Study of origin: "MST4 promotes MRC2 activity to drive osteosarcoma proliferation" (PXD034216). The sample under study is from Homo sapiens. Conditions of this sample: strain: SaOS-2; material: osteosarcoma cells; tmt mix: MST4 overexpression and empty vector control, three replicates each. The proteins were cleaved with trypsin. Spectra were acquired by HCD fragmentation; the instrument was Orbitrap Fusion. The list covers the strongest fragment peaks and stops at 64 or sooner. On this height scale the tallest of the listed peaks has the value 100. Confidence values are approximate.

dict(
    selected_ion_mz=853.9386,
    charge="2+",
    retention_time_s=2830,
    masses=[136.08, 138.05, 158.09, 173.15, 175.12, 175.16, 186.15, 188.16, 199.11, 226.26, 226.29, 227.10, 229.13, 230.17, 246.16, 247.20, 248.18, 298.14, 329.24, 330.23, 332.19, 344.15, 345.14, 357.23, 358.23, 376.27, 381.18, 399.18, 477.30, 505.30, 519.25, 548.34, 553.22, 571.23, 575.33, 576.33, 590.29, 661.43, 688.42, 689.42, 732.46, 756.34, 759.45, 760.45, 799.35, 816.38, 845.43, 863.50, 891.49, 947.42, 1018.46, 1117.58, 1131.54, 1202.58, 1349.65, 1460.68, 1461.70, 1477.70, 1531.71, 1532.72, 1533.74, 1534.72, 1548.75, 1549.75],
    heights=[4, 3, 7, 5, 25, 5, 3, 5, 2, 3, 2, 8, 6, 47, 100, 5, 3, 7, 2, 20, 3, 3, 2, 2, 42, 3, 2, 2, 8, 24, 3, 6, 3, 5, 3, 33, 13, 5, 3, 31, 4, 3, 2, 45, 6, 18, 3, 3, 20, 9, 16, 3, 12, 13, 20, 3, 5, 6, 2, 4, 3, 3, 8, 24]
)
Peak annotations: 158.09: y1-NH3; 175.12: y1; 199.11: int. PE-CO; 227.10: int. PE; 229.13: y2-NH3; 230.17: tag ion; 246.16: y2; 298.14: int. PEA; 330.23: a1; 332.19: int. FAL; 344.15: y3-NH3; 345.14: int. ATGD; 358.23: b1; 399.18: int. PEAT; 477.30: a2; 505.30: b2; 519.25: y5; 548.34: a3; 571.23: int. PEATGD; 576.33: b3; 590.29: y6; 689.42: b4; 732.46: a5; 760.45: b5; 799.35: y8-NH3; 816.38: y8; 845.43: prec-NH3²⁺; 863.50: a6; 891.49: b6; 947.42: y9; 1018.46: y10; 1131.54: y11; 1202.58: y12; 1349.65: y13
Peptide: [TMT6plex]-QFALAMPEATGDAR
Match confidence: 99%
PTMs: a TMT 6/10/11-plex tag on the N-terminus
Calculated mass: 1705.8660 Da
Protein: Probable cysteine--tRNA ligase, mitochondrial (CARS2, Q9HA77)
Protein's organism: Homo sapiens
Residues whose order the peaks leave open: P7-E8, T10-D12